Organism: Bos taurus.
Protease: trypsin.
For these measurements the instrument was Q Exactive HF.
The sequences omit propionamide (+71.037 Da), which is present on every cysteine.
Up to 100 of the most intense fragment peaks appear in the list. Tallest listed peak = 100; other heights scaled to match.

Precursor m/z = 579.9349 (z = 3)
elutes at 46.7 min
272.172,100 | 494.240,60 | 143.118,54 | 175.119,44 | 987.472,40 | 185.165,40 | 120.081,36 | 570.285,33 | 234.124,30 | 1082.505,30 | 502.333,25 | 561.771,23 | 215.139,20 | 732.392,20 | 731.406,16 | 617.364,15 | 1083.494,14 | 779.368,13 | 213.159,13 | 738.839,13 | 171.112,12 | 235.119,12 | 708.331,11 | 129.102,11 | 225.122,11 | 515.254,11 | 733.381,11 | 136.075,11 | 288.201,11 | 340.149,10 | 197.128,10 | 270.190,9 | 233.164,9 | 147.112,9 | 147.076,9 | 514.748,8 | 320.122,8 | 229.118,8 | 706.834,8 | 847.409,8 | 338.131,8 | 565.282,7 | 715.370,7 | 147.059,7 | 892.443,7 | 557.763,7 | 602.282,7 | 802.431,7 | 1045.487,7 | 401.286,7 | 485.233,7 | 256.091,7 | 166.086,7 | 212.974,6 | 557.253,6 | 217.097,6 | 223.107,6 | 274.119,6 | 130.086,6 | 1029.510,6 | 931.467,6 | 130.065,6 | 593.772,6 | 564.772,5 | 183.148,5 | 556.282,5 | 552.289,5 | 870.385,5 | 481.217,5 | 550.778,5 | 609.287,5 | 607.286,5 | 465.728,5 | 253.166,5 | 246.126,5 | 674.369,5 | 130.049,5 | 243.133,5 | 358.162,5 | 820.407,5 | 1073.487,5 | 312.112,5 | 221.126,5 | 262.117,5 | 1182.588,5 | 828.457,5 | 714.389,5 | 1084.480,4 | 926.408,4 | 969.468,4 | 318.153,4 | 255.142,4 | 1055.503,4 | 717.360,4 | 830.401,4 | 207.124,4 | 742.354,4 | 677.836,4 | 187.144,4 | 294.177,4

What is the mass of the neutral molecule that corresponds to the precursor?
Neutral mass: 1736.783 Da; formula: (m/z − 1.00728) × 3.

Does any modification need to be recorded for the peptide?
Yes. Modification entry: oxidation on M12.

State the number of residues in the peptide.
Number of residues: 14.

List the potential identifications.
NFCVCHLATGDM[+15.9949]LR (99%)

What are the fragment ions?
120.081,imm. F
175.119,y1
234.124,a2
262.117,b2
270.190,y2-H2O
288.201,y2
515.254,y9^2+
557.253,b9-H2O^2+
570.285,y10-CH4SO^2+
593.772,y10-NH3^2+
602.282,y10^2+
607.286,y5
706.834,y12-CH4SO^2+
708.331,y6
715.370,y7-CH4SO
738.839,y12^2+
779.368,y7
828.457,y8-CH4SO
1029.510,y9